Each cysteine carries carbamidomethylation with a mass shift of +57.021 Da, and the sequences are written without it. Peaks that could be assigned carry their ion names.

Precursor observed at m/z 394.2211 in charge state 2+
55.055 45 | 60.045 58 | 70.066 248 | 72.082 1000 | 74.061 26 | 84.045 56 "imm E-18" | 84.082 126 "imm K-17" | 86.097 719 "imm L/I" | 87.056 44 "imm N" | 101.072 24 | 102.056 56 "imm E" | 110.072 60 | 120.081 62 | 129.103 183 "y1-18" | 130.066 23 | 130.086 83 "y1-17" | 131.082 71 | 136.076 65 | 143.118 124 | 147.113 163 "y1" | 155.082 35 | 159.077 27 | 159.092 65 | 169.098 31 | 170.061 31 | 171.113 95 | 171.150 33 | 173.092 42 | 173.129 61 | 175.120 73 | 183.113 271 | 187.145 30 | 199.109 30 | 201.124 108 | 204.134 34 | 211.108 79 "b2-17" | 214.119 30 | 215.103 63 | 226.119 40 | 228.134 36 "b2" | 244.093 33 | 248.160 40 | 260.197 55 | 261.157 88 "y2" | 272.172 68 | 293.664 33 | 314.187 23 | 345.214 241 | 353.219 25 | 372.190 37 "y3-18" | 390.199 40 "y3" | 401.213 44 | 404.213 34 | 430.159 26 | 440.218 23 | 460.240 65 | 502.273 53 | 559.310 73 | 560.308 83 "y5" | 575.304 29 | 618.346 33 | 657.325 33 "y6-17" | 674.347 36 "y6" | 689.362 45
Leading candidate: LNGLENK - confident
Mods: none | Molecular formula: C33H58N10O12 | Theoretical neutral mass: 786.4236 Da | Precursor mass error: +5.2 ppm | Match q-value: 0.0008 | Source protein: Osteopetrosis-associated transmembrane protein 1 (Ostm1, Q8BGT0) | Position in protein: 245-251 | Protein's organism: Mus musculus | Precursor neutral mass: 786.428 Da | Residues whose order the peaks leave open: G3-L4

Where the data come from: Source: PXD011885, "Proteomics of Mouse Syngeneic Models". Organism: Mus musculus. Sample details: strain: RENCA; tumor type: renal cancer; extract: membrane-enriched fraction. The protein sample was treated with trypsin for digestion. These are HCD spectra acquired on Q Exactive.